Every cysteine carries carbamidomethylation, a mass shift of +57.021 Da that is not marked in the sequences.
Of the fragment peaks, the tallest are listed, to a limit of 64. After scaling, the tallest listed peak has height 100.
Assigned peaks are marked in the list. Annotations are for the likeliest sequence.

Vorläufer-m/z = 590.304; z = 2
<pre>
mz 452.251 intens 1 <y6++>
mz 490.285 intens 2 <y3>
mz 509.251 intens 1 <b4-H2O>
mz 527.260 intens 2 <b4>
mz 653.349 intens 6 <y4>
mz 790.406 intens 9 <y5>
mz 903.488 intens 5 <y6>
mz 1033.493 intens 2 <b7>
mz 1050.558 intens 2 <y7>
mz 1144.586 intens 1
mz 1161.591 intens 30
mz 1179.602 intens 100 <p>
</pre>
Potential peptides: {"EFLHYK(hib)EK": "high"}
Elemental formula: C56H82N12O16; Calculated mass: 1178.5972 Da; Intensity explained: 81%; Protein: Alpha-2-macroglobulin receptor-associated protein (Lrpap1, P55302); Order not shown by the fragments: K6-E7

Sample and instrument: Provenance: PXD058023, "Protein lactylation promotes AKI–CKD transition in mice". Organism: Mus musculus. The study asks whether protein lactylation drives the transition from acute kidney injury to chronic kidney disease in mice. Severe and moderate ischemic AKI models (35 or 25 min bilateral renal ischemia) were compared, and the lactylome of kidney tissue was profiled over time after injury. The enzyme used for digestion was trypsin. Acquired on timsTOF Pro. Peaks come from MaxQuant's processed lists, in which most multiply charged fragments are given as 1+.